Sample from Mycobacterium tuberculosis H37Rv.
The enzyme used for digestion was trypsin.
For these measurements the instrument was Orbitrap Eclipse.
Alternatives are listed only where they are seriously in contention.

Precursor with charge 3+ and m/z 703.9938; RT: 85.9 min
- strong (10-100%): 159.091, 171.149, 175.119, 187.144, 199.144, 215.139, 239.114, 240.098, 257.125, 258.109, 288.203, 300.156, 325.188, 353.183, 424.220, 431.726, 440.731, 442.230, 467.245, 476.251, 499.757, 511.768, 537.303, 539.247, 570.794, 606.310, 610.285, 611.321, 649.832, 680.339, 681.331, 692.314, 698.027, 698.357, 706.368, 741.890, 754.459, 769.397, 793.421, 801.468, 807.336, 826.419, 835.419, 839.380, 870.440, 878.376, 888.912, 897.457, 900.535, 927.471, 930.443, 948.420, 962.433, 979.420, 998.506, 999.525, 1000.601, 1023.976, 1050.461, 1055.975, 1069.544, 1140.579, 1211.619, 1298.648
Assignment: TIFLTTHDMATADELC[Carbamidomethyl]DR
Confidence: high
Modifications: carbamidomethylation on C16 | Calculated mass: 2108.9507 Da | Intensity explained: 12% | Cleavages seen: 7 of 17 | Protein: Fluoroquinolones export ATP-binding protein Rv2688c (Rv2688c, P9WQL7) | Residues: 198-215 | Order not shown by the fragments: T1-I2, F3-M9, E14-D17
Annotated peaks: 175.119: y1 | 187.144: a2 | 215.139: b2 | 692.314: y5 | 807.336: y6 | 878.376: y7 | 948.420: y16++ | 979.420: y8 | 1050.461: y9